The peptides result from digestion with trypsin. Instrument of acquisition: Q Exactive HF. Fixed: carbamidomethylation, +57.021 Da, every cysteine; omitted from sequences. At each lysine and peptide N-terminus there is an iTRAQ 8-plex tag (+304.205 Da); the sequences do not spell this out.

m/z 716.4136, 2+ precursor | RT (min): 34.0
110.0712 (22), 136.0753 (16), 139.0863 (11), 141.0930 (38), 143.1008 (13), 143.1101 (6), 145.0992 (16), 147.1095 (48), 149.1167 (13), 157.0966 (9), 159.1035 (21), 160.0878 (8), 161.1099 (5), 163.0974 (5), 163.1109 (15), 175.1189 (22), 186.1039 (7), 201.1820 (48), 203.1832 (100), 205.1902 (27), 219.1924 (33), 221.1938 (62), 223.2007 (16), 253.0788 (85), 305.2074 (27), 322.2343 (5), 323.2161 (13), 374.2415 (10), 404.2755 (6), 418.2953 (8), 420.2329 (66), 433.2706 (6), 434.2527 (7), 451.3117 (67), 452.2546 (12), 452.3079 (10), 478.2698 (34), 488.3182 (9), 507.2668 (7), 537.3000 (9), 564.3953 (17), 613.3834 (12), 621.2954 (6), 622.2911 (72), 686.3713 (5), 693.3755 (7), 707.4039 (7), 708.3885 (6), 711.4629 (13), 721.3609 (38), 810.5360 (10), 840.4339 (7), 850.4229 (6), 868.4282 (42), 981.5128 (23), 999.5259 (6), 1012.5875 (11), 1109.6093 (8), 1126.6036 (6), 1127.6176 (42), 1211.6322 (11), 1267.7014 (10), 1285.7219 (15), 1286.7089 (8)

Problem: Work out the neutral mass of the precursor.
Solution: 1430.813 Da [(m/z − 1.00728) × 2].

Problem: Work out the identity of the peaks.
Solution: 451.3117 y1; 564.3953 y2; 711.4629 y3; 810.5360 y4; 1012.5875 y6; 420.2329 b1; 507.2668 b2; 622.2911 b3; 721.3609 b4; 868.4282 b5; 981.5128 b6; 850.4229 b5-H2O; 840.4339 a5; 707.4039 parent-H2O²⁺; 305.2074 tag ion

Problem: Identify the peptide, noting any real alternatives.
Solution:
1. DSDVFIK - very strong, 98%

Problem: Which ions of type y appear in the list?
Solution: y1, y2, y3, y4 and y6.